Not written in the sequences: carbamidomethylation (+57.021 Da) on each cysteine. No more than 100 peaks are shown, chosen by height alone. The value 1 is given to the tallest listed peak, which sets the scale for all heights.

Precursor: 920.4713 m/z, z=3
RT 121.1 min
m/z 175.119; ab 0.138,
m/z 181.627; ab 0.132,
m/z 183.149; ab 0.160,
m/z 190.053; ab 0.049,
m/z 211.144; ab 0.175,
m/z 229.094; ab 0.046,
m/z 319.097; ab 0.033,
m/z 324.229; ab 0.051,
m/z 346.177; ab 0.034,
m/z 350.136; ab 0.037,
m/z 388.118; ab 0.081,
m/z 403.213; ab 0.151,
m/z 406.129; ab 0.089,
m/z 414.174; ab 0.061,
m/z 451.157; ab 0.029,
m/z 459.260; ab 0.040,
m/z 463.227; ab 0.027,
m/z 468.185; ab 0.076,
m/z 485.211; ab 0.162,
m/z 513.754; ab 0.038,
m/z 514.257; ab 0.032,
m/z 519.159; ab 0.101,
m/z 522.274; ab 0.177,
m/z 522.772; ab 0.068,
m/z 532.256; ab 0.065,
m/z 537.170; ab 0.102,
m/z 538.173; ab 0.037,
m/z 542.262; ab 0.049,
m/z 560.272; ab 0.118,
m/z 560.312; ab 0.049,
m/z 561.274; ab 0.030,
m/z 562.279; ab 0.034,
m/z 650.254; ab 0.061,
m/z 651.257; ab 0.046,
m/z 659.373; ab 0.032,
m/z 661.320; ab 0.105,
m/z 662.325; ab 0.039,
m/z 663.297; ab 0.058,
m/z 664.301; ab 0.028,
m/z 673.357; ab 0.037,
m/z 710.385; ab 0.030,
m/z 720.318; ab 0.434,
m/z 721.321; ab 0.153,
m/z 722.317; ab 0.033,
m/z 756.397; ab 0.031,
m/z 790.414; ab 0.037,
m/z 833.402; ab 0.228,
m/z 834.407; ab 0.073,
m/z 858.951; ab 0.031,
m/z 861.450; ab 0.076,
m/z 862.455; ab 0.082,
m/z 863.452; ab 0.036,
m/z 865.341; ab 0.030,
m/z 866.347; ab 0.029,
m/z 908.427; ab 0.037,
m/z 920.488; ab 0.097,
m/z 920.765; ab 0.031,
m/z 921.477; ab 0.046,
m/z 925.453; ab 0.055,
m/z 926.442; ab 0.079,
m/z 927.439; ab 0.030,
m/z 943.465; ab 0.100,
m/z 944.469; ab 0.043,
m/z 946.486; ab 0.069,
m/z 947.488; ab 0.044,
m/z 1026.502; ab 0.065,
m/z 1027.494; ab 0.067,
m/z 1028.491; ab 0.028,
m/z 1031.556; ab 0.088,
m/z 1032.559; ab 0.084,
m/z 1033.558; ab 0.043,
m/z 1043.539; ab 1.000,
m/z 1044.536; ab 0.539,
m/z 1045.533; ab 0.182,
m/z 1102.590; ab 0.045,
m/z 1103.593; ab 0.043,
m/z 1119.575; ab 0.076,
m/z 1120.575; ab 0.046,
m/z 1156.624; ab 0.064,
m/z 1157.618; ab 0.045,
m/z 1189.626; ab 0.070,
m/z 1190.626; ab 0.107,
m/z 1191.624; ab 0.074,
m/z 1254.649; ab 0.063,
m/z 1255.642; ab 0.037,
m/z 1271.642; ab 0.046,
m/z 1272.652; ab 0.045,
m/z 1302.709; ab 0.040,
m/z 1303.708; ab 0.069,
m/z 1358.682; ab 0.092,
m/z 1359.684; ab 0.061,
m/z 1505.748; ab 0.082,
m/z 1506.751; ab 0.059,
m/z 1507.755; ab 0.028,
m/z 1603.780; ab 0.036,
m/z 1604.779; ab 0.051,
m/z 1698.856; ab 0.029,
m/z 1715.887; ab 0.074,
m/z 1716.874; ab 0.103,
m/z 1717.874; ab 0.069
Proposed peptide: NNGQAPFTITPIFSDLPILGMEPMR
Posterior probability: 99%
Modified residues: none
Molecular formula: C124H195N31O36S2
Error: +3.6 ppm
Explained intensity: 71%
Cleavages seen: 17 of 24
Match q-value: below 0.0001
Neutral mass: 2758.392 Da
Stretches of unproven order: G3-Q4, P6-I9, P11-I12, P23-M24
Fragment ions:
mz,ion
175.119,y1
183.149,int. PI-CO
211.144,int. PI
229.094,b2
324.229,int. LPI
346.177,int. PFT
350.136,int. FSD
403.213,y3
414.174,b4
459.260,int. PFTI
468.185,b5-NH3
485.211,b5
513.754,y9-NH3^2
514.257,y9-NH3^2+i
522.274,y9^2
522.772,y9^2+i
532.256,y4
560.272,int. PIFSD
560.312,int. PFTIT
561.274,int. PIFSD+i
663.297,y5
664.301,y5+i
673.357,int. PIFSDL
720.318,y6
721.321,y6+i
722.317,y6+2i
833.402,y7
834.407,y7+i
925.453,b9-H2O
926.442,b9-NH3
927.439,b9-NH3+i
943.465,b9
944.469,b9+i
946.486,y8
947.488,y8+i
1026.502,b10-H2O
1027.494,b10-NH3
1028.491,b10-NH3+i
1043.539,y9
1044.536,y9+i
1045.533,y9+2i
1156.624,y10
1157.618,y10+i
1254.649,b12
1255.642,b12+i
1271.642,y11
1272.652,y11+i
1358.682,y12
1359.684,y12+i
1505.748,y13
1506.751,y13+i
1507.755,y13+2i
1603.780,b15
1604.779,b15+i
1698.856,b16-H2O
1715.887,y15
1716.874,b16
1717.874,b16+i

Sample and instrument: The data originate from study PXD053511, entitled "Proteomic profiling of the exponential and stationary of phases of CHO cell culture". The sample analysed here came from Cricetulus griseus. Sample details: strain: CHO-K1GS (non-antibody producing); material: cell pellet; medium: CD FortiCHO with 4 mM L-glutamine; treatment: cycloheximide before harvest; dose: 100 µg/ml for 5 min; time: 96 h (exponential phase). The proteins had been digested by trypsin. Spectra from Orbitrap Eclipse, fragmentation method HCD.